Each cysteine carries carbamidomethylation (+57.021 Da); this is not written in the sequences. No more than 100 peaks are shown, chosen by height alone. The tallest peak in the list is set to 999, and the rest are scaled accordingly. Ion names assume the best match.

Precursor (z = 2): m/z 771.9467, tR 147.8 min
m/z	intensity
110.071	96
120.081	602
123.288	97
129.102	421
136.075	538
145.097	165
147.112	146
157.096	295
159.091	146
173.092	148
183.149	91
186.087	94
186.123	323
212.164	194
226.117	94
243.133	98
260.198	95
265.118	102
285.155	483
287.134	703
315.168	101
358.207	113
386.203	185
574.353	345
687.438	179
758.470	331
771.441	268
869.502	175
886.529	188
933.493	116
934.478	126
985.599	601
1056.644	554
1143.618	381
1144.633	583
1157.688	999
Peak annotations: 129.102 -> y1-H2O, 145.097 -> a2, 147.112 -> y1, 173.092 -> b2, 186.087 -> int(AN), 260.198 -> y2, 285.155 -> int(ANV), 287.134 -> b3, 315.168 -> int(NVT), 358.207 -> a4, 386.203 -> b4, 574.353 -> y5, 687.438 -> y6, 758.470 -> y7, 869.502 -> y8-NH3, 886.529 -> y8, 985.599 -> y9, 1056.644 -> y10, 1157.688 -> y11
Best match: TANVTAVQALSNILK
Match confidence: firm, 99%
Calculated mass: 1541.8777 Da
Explained intensity: 59%
Cleavages seen: 11 of 14
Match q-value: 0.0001
Source protein: T-complex protein 1 subunit alpha (PBANKA_0916200, A0A509AI32)
Position in protein: 17-31

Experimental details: Protein cleavage by trypsin. The peptides were measured on Q Exactive Plus.